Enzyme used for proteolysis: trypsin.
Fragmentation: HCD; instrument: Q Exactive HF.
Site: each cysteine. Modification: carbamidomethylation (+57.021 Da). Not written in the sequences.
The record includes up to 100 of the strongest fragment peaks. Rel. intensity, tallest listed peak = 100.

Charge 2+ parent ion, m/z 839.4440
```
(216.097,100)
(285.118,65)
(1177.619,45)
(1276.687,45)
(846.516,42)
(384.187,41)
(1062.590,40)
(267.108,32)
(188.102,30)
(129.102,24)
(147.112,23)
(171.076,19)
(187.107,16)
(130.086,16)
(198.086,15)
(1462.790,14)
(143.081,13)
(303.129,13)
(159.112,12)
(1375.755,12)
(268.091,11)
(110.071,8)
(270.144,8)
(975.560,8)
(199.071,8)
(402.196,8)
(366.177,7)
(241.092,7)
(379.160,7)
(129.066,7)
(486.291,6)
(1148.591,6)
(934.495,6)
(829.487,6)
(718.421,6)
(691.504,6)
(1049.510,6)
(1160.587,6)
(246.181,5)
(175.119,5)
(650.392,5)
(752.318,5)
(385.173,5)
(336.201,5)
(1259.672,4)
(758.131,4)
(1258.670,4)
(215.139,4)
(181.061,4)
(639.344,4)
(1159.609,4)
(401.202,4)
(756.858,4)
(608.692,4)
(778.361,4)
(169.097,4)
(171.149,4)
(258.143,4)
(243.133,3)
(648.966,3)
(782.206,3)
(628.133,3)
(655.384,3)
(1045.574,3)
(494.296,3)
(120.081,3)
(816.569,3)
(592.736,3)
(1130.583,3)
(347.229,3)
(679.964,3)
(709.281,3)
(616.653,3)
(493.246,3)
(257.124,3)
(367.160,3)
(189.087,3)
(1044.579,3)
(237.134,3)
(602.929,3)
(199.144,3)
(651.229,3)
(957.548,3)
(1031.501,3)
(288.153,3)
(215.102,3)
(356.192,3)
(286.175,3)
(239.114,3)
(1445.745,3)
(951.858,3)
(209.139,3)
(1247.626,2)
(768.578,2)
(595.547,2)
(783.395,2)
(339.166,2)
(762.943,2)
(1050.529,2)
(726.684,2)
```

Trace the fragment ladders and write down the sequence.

The precursor, m/z 839.4440 with charge state 2+, has neutral mass 1676.873 Da.

With water plus a proton (19.018) as the starting point, the y ladder from the C-terminus reads:
y1 147.112: +128.094 = K
y2 246.181: +99.069 = V
y3 347.229: +101.048 = T
y4 494.296: +147.067 = F
y5 650.392: +156.096 = R
y7 846.516: +196.124 = a gap that fits P + V (order open)
y8 975.560: +129.044 = E
y9 1062.590: +87.030 = S
y10 1177.619: +115.029 = D
y11 1276.687: +99.068 = V
y12 1375.755: +99.068 = V
y13 1462.790: +87.035 = S
Gap from the last y ion to MH+: 215.09 = a gap that fits N + T, or Q + S (order open)

Starting from a proton (1.007), the b series reads from the N-terminus:
b2 216.097: +215.090 = a gap that fits N + T, or Q + S (order open)
b3 303.129: +87.032 = S
b4 402.196: +99.067 = V

So far the sequence reads [215.090 Da]SVVDSE[196.124 Da]RFTVK, with masses in place of the unread parts.

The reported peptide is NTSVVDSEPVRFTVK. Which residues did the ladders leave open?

The gap of 215.090 is NT, calculated 215.091.
The gap of 196.124 is PV, calculated 196.121.
The peptide's calculated mass is 1676.873 Da.

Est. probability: 99%
Fragment annotation: 216.097 = b2; 285.118 = b3-H2O; 1177.619 = y10; 1276.687 = y11; 846.516 = y7; 384.187 = b4-H2O; 1062.590 = y9; 188.102 = a2; 129.102 = y1-H2O; 147.112 = y1; 171.076 = int TS-H2O; 187.107 = int SV; 130.086 = y1-NH3; 198.086 = b2-H2O; 1462.790 = y13; 303.129 = b3; 159.112 = int SV-CO; 1375.755 = y12; 270.144 = int TSV-H2O; 975.560 = y8; 199.071 = b2-NH3; 402.196 = b4; 829.487 = y7-NH3; 1160.587 = y10-NH3; 246.181 = y2; 650.392 = y5; 385.173 = b4-NH3; 1259.672 = y11-H2O isotope; 1258.670 = y11-H2O; 1159.609 = y10-H2O; 401.202 = int SVVD; 169.097 = int SV-H2O; 171.149 = int VV-CO; 1045.574 = y9-NH3; 494.296 = y4; 120.081 = immonium F; 347.229 = y3; 189.087 = int TS; 1044.579 = y9-H2O; 199.144 = int VV; 957.548 = y8-H2O; 288.153 = int TSV; 215.102 = int VD; 286.175 = int SVV